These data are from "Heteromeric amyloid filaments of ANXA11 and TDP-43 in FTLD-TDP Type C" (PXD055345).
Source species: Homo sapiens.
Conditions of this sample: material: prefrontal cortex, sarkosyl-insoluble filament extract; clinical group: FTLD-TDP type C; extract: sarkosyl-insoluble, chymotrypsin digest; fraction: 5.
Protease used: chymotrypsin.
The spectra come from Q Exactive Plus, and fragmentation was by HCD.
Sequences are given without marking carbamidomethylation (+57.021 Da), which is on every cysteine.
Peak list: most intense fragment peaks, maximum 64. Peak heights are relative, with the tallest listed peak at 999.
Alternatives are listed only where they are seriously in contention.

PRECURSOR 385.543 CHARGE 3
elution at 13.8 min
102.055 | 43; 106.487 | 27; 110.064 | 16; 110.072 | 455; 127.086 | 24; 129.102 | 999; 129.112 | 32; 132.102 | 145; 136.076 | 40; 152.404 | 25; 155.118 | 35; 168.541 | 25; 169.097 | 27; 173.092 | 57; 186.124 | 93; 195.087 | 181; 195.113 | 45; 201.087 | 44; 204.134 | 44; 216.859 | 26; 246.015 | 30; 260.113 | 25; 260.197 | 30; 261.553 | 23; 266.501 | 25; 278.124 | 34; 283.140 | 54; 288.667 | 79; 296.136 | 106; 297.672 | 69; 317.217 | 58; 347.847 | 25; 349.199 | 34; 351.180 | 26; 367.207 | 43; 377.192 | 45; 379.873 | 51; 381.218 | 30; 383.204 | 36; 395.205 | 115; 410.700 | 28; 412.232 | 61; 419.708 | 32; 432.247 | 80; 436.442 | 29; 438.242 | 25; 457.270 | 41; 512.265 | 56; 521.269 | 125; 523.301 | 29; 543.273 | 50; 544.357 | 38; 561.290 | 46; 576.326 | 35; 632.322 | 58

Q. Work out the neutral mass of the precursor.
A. Subtract 1.00728 from the m/z and multiply the result by 3: 1153.607 Da.

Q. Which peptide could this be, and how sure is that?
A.
  HGTVKAEN[+0.9840]GKL (high)

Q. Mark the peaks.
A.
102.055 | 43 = Imm-E; 106.487 | 27 = ?; 110.064 | 16 = ?; 110.072 | 455 = Imm-H; 127.086 | 24 = ?; 129.102 | 999 = ?; 129.112 | 32 = ?; 132.102 | 145 = y1+; 136.076 | 40 = ?; 152.404 | 25 = ?; 155.118 | 35 = ?; 168.541 | 25 = ?; 169.097 | 27 = ?; 173.092 | 57 = internal AE-CO; 186.124 | 93 = internal GK; 195.087 | 181 = b2+; 195.113 | 45 = ?; 201.087 | 44 = internal AE; 204.134 | 44 = ?; 216.859 | 26 = ?; 246.015 | 30 = ?; 260.113 | 25 = ?; 260.197 | 30 = y2+; 261.553 | 23 = ?; 266.501 | 25 = ?; 278.124 | 34 = b3-H2O+; 283.140 | 54 = ?; 288.667 | 79 = b6-H2O++; 296.136 | 106 = b3+; 297.672 | 69 = b6++; 317.217 | 58 = y3+; 347.847 | 25 = ?; 349.199 | 34 = ?; 351.180 | 26 = ?; 367.207 | 43 = a4+; 377.192 | 45 = b4-H2O+; 379.873 | 51 = p-NH3+++; 381.218 | 30 = ?; 383.204 | 36 = ?; 395.205 | 115 = b4+; 410.700 | 28 = b8-H2O++; 412.232 | 61 = ?; 419.708 | 32 = b8++; 432.247 | 80 = y4+; 436.442 | 29 = ?; 438.242 | 25 = ?; 457.270 | 41 = ?; 512.265 | 56 = b10++; 521.269 | 125 = ?; 523.301 | 29 = b5+; 543.273 | 50 = y5-H2O+; 544.357 | 38 = ?; 561.290 | 46 = y5+; 576.326 | 35 = b6-H2O+; 632.322 | 58 = y6+